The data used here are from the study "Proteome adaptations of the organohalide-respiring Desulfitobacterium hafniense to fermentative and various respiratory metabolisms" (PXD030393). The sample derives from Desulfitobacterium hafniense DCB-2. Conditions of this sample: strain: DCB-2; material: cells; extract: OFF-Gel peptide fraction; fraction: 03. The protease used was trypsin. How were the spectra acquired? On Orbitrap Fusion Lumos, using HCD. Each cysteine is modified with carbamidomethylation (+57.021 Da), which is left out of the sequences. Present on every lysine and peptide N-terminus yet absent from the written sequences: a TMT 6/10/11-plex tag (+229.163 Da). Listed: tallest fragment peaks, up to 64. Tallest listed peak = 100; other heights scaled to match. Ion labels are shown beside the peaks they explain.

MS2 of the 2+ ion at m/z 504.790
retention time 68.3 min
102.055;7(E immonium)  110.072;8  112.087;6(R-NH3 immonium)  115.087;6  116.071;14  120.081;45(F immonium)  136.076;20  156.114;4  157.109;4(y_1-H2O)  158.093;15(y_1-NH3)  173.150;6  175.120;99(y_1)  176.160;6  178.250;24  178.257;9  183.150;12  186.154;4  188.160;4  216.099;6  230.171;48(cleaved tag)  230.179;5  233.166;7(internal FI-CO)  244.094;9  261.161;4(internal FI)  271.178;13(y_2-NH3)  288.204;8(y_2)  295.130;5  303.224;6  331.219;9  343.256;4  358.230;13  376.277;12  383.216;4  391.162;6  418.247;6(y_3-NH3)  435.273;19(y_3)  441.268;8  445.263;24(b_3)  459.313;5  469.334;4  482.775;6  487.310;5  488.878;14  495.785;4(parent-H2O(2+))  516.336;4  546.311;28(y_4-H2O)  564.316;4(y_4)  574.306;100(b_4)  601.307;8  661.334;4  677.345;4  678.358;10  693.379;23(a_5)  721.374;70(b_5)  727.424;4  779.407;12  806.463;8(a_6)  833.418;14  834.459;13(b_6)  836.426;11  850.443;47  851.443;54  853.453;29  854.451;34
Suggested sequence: GGTEFIR (very likely)
Formula: C42[13C]4H74N11[15N]O13
Monoisotopic mass: 1007.5603 Da
Intensity explained: 54%
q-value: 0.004
From protein: AbrB family transcriptional regulator (Dhaf_3590, B8FQS0)
Species: Desulfitobacterium hafniense
Specificity: one end was not made by the enzyme